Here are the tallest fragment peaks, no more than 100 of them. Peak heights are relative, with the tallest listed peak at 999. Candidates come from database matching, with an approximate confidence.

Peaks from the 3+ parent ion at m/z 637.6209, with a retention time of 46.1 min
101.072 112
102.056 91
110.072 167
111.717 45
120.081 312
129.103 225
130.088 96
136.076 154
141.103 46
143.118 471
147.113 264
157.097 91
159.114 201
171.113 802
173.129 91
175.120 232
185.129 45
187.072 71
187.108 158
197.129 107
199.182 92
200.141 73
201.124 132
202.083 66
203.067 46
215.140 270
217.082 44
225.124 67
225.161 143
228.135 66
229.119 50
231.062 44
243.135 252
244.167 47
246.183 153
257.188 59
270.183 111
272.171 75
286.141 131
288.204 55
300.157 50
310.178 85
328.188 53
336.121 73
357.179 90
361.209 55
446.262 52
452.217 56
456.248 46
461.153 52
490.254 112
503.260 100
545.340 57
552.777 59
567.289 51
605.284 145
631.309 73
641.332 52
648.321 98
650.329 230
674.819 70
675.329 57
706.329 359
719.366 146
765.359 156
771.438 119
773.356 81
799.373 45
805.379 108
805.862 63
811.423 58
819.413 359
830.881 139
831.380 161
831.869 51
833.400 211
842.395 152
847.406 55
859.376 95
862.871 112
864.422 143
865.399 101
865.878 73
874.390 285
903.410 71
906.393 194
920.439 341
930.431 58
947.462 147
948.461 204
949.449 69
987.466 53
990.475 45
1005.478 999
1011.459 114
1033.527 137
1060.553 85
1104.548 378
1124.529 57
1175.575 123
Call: VSDNM[Oxidation]SHLM[Oxidation]VDFAQER
Conf.: very high
Modified residues: oxidation on M5 and oxidation on M9; Formula: C78H123N23O29S2; Theoretical neutral mass: 1909.8298 Da; Cleavages seen: 11 of 15; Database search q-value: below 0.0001; Protein match: Fibronectin type III and SPRY domain-containing protein 1 (FSD1, Q9BTV5); Residues: 138-153; Organism: Homo sapiens; Order not shown by the fragments: D3-M5, A13-E15
Fragment ions: 175.12: y1 +R, 503.26: y4 +AQE, 650.33: y5 +F, 765.36: y6 +D, 864.42: y7 +V, 1011.46: y8 +M[Oxidation], 1124.53: y9 +L, 631.31: y10 2+ +H, 674.82: y11 2+ +S, 862.87: y14 2+ +DNM[Oxidation], 906.39: y15 2+ +S, 187.11: b2 +VS, 847.41: y7-NH3, 947.46: y8-CH4SO, 830.88: y14-CH4SO 2+, 874.39: y15-CH4SO 2+, 159.11: a2, 101.07: immonium Q, 102.06: immonium E, 110.07: immonium H, 120.08: immonium F, 831.38: y14-CH4SO 2+ iso1
Probable co-eluting peptide: VAVGELTDEDVK/2 at m/z 637.83, with 147.11: y1, 171.11: b2, 246.18: y2, 270.18: b3, 361.21: y3, 456.25: b5, 490.25: y4, 605.28: y5, 706.33: y6, 819.41: y7, 948.46: y8, 1005.48: y9, 1104.55: y10, 1175.58: y11

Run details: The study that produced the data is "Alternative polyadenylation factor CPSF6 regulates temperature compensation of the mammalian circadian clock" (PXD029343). Sampled organism(s): Homo sapiens. The sample: strain: U-2 OS; material: cells. Protease used: trypsin. Instrument used: Q Exactive HF. Fragmentation used: HCD.